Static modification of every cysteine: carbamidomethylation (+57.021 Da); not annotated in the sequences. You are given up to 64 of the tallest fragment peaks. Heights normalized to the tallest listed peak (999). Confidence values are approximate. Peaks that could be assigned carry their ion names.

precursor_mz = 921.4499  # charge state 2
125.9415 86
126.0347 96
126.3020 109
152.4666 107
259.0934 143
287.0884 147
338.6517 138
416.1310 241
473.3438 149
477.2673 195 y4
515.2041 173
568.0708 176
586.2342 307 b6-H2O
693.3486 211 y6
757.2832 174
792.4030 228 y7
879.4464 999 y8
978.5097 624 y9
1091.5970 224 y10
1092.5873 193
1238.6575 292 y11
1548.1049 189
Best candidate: GASDSWFIVSVSETTQK (0.90)
Modified residues: none
Chemical formula: C81H124N20O29
Theoretical neutral mass: 1840.8843 Da
Mass error: +0.5 ppm
Share of listed intensity explained: 59%
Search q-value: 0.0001
Organism: Trichoplusia ni
Measured neutral mass: 1840.885 Da
Order not shown by the fragments: G1-W6, S12-E13, T14-K17

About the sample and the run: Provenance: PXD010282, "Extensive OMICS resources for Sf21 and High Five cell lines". Species in the dataset: Spodoptera frugiperda and Trichoplusia ni. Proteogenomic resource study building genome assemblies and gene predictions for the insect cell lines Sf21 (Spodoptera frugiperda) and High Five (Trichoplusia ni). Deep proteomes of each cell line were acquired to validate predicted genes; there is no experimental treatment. Sample conditions: strain: High Five; material: cells; extract: tryptic peptides, high pH reversed-phase prefractionated; method: MaxQuant Andromeda peak list, HCD FTMS. Digestion: trypsin. Fragments with a clear isotope pattern were recalculated as singly charged ions.